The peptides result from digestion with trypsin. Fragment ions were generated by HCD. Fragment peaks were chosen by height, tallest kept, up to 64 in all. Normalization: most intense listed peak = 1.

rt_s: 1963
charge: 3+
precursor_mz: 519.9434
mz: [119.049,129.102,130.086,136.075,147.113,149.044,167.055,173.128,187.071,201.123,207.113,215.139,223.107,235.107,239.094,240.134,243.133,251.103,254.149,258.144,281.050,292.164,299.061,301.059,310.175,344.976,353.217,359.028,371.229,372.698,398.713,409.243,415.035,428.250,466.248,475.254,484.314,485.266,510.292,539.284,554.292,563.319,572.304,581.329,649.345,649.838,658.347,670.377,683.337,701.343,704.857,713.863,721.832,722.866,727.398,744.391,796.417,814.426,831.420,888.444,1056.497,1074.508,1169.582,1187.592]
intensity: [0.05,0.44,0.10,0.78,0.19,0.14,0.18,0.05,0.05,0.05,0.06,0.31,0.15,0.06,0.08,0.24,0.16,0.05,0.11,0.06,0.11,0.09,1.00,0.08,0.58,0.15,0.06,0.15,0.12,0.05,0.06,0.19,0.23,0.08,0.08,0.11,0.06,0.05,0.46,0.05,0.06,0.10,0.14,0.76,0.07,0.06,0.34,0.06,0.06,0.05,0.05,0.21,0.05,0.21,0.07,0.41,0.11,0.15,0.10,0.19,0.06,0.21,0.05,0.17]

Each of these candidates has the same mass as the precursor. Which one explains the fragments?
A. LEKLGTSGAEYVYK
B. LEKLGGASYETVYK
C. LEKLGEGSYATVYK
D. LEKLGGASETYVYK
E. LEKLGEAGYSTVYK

C, which is LEKLGEGSYATVYK. The b and y ions that match come to 12 for A, 11 for B, 19 for C, 11 for D and 13 for E.

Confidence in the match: 99%
Labelled peaks:
- y_1-H2O, 129.102
- y_1-NH3, 130.086
- Imm-Y, 136.075
- y_1, 147.113
- int. TV-CO, 173.128
- int. GE, 187.071
- int. TV, 201.123
- int. YA-CO, 207.113
- a_2, 215.139
- int. SY-CO, 223.107
- int. YA, 235.107
- int. EK-H2O, 240.134
- b_2, 243.133
- int. SY, 251.103
- int. EK, 258.144
- y_2-H2O, 292.164
- y_2, 310.175
- b_3-H2O, 353.217
- b_3, 371.229
- y_6^2, 372.698
- b_8-H2O^2, 398.713
- y_3, 409.243
- int. EKLG, 428.250
- b_4, 484.314
- y_4, 510.292
- y_5-H2O, 563.319
- y_5, 581.329
- y_12-H2O^2, 649.345
- y_12-NH3^2, 649.838
- y_12^2, 658.347
- b_6, 670.377
- y_13-H2O^2, 713.863
- y_13^2, 722.866
- b_7, 727.398
- y_6, 744.391
- b_8-H2O, 796.417
- b_8, 814.426
- y_7, 831.420
- y_8, 888.444
- y_10-H2O, 1056.497
- y_10, 1074.508
- y_11-H2O, 1169.582
- y_11, 1187.592